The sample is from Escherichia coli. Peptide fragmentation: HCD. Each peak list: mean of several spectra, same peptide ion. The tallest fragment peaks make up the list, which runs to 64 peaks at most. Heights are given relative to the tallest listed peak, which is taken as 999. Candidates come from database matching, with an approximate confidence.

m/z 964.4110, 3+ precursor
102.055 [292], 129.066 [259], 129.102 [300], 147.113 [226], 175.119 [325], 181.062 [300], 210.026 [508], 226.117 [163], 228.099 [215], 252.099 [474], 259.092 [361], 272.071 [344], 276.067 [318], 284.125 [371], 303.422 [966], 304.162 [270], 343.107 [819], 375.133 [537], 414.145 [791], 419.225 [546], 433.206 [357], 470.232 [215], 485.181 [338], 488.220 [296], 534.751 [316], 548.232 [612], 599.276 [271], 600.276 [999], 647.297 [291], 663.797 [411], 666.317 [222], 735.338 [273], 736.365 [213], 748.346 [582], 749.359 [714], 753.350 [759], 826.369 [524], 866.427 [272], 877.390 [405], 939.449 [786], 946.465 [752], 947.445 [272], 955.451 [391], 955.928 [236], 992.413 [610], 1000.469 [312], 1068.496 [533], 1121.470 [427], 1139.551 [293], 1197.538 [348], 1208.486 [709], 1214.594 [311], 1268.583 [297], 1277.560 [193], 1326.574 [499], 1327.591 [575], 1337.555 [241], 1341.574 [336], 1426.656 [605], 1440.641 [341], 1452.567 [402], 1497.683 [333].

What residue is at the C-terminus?
Arginine, symbol R.

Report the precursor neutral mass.
2890.211 Da, which is the difference m/z − 1.00728 multiplied by 3.

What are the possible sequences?
ARNEEPEIEEELDESEDETVDEER (confidence 99%)

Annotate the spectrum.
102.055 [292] imm E, 129.066 [259] ?, 129.102 [300] ?, 147.113 [226] ?, 175.119 [325] y1, 181.062 [300] ?, 210.026 [508] ?, 226.117 [163] ?, 228.099 [215] ?, 252.099 [474] ?, 259.092 [361] ?, 272.071 [344] ?, 276.067 [318] ?, 284.125 [371] ?, 303.422 [966] ?, 304.162 [270] y2, 343.107 [819] ?, 375.133 [537] ?, 414.145 [791] ?, 419.225 [546] ?, 433.206 [357] y3, 470.232 [215] b8++, 485.181 [338] internal EEPE, 488.220 [296] ?, 534.751 [316] b9++, 548.232 [612] y4, 599.276 [271] b10++, 600.276 [999] b5, 647.297 [291] y5, 663.797 [411] b11++, 666.317 [222] ?, 735.338 [273] ?, 736.365 [213] ?, 748.346 [582] y6, 749.359 [714] ?, 753.350 [759] ?, 826.369 [524] b7, 866.427 [272] ?, 877.390 [405] y7, 939.449 [786] b8, 946.465 [752] ?, 947.445 [272] ?, 955.451 [391] ?, 955.928 [236] ?, 992.413 [610] y8, 1000.469 [312] ?, 1068.496 [533] b9, 1121.470 [427] y9, 1139.551 [293] ?, 1197.538 [348] b10, 1208.486 [709] y10, 1214.594 [311] ?, 1268.583 [297] ?, 1277.560 [193] ?, 1326.574 [499] b11, 1327.591 [575] b11 isotope, 1337.555 [241] y11, 1341.574 [336] ?, 1426.656 [605] ?, 1440.641 [341] ?, 1452.567 [402] y12, 1497.683 [333] ?.

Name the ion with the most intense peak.
The m/z 600.276 peak is b5, meaning the first 5 residues (ARNEE), charge 1+.

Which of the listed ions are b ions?
b5, b7, b8, b9, b10 and b11.